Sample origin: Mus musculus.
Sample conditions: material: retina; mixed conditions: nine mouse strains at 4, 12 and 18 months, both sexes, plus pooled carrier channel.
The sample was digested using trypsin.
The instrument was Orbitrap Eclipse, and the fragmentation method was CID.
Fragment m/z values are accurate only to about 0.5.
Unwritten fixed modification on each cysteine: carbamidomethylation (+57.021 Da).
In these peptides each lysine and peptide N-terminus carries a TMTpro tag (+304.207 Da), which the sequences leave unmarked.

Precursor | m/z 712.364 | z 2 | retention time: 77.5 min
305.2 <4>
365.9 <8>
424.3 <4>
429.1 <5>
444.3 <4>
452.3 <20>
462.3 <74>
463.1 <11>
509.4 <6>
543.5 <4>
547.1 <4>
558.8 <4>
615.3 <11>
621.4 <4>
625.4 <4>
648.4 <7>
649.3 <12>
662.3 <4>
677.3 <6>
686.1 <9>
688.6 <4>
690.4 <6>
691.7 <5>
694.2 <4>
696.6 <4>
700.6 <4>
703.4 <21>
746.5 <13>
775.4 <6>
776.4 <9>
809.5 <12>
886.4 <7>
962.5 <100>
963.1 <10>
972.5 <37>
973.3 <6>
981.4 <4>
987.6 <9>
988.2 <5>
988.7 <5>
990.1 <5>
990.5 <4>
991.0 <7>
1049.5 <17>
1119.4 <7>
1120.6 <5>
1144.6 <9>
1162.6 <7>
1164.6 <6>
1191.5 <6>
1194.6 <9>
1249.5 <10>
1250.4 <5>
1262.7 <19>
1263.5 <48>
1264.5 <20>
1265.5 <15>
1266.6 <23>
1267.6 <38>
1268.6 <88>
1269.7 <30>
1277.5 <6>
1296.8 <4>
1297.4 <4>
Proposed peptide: FYMTDSISR (confident, 99%)
Molecular formula: C57[13C]7H99N13[15N]2O19S
Calculated mass: 1422.7138 Da
Matched intensity: 39%
Cleavages seen: 6 of 8
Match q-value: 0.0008
Protein: NADH-ubiquinone oxidoreductase 75 kDa subunit, mitochondrial (Ndufs1, Q91VD9)
Matched peaks:
305.2 <4> "unknown"
365.9 <8> "unknown"
424.3 <4> "a1"
429.1 <5> "unknown"
444.3 <4> "y4-H2O"
452.3 <20> "b1"
462.3 <74> "y4"
463.1 <11> "unknown"
509.4 <6> "unknown"
543.5 <4> "unknown"
547.1 <4> "unknown"
558.8 <4> "unknown"
615.3 <11> "b2"
621.4 <4> "unknown"
625.4 <4> "unknown"
648.4 <7> "unknown"
649.3 <12> "unknown"
662.3 <4> "unknown"
677.3 <6> "unknown"
686.1 <9> "unknown"
688.6 <4> "unknown"
690.4 <6> "unknown"
691.7 <5> "unknown"
694.2 <4> "unknown"
696.6 <4> "unknown"
700.6 <4> "unknown"
703.4 <21> "parent-H2O(2+)"
746.5 <13> "b3"
775.4 <6> "unknown"
776.4 <9> "unknown"
809.5 <12> "y7"
886.4 <7> "unknown"
962.5 <100> "b5"
963.1 <10> "unknown"
972.5 <37> "y8"
973.3 <6> "y8+i"
981.4 <4> "unknown"
987.6 <9> "unknown"
988.2 <5> "unknown"
988.7 <5> "unknown"
990.1 <5> "unknown"
990.5 <4> "unknown"
991.0 <7> "unknown"
1049.5 <17> "b6"
1119.4 <7> "unknown"
1120.6 <5> "unknown"
1144.6 <9> "b7-H2O"
1162.6 <7> "b7"
1164.6 <6> "unknown"
1191.5 <6> "unknown"
1194.6 <9> "unknown"
1249.5 <10> "unknown"
1250.4 <5> "unknown"
1262.7 <19> "unknown"
1263.5 <48> "unknown"
1264.5 <20> "unknown"
1265.5 <15> "unknown"
1266.6 <23> "unknown"
1267.6 <38> "unknown"
1268.6 <88> "unknown"
1269.7 <30> "unknown"
1277.5 <6> "unknown"
1296.8 <4> "unknown"
1297.4 <4> "unknown"